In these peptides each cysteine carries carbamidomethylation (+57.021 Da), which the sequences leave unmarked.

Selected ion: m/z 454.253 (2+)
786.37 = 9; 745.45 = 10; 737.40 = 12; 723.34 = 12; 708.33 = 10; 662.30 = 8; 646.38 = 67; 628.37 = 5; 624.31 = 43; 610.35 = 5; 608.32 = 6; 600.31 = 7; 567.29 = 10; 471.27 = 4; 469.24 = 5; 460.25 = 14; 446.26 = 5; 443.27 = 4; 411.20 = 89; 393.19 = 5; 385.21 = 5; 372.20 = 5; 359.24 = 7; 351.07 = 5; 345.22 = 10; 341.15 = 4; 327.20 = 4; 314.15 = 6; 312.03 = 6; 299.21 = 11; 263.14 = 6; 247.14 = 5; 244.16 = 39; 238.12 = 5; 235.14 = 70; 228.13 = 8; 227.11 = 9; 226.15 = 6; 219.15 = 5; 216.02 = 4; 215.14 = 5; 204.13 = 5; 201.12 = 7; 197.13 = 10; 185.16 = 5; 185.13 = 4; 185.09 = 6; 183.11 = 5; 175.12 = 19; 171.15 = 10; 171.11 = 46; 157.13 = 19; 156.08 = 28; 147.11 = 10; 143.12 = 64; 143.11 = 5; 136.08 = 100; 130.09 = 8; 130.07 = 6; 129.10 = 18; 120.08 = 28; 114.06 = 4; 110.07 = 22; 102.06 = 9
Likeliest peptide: AVIGGVPSAH, probability 99%
Mods: none
Monoisotopic mass: 906.4923 Da
Explained intensity: 35%
Backbone bonds with an ion: 7 of 9
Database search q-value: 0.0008
Protein match: Acetylglutamate kinase (argB, P9WQ01)
Precursor neutral mass: 906.491 Da
Order taken from the database: A1-V2, G5-V6
Annotation:
- y1 +H, 156.08
- y2 +A, 227.11
- y3 +S, 314.15
- y4 +P, 411.20
- y6 +GV, 567.29
- y7 +G, 624.31
- y8 +I, 737.40
- b2 +AV, 171.11
- y4-H2O, 393.19
- a2, 143.12
- int IGG, 228.13
- int VIGG, 327.20
- imm. H, 110.07

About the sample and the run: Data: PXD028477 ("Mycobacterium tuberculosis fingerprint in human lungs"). The study covers Homo sapiens and Mycobacterium tuberculosis H37Rv. Proteins were digested with trypsin. Measured on Q Exactive HF-X.